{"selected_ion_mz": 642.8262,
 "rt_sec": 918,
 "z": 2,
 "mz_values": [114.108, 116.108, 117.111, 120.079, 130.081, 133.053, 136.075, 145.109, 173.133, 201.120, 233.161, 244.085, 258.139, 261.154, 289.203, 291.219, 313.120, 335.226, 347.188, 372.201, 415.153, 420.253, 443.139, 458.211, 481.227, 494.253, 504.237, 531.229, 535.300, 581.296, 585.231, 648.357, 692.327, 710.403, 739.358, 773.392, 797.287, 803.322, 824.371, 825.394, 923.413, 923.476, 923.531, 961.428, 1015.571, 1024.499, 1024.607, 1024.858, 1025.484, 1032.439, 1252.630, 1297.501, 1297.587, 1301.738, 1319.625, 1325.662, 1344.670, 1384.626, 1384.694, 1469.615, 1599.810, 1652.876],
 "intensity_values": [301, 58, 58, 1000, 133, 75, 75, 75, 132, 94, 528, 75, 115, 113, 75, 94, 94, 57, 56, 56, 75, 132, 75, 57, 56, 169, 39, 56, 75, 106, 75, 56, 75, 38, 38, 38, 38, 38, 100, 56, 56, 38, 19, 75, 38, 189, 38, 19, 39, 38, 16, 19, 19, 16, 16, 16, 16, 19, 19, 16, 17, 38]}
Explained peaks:
120.08  immonium F
233.16  a2
1024.50  y9
494.25  y4
130.08  y1-NH3
258.14  y2-H2O
261.15  b2
581.30  y5
824.37  y7
201.12  TV internal
692.33  y6-NH3
347.19  y3
504.24  y9-NH3++
773.39  b7-H2O
923.48  y8
Call: FITVDQSFAEK
Probability correct: 99%
Not ruled out: -
Mods: none
Elemental formula: C59H89N13O19
Monoisotopic mass: 1283.6398 Da
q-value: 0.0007
From protein: Nucleoside diphosphate kinase (COLO4_12396, A0A1R3K110)
Residues: 37-47
Precursor neutral mass: 1283.638 Da
Stretches of unproven order: F1-I2, D5-Q6, A9-K11

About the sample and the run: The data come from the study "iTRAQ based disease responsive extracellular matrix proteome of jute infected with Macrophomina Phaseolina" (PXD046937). The sample was prepared from Corchorus olitorius. The sample: run type: fraction series; material: seedling extracellular matrix; extract: CaCl2-extracted cell wall proteins; itraq mix: uninfected control (114), Macrophomina phaseolina infected 24 h (115), 48 h (116), 96 h (117); fraction: SCX fraction 8. The peptides come from proteins digested with trypsin. The instrument used was TripleTOF 6600.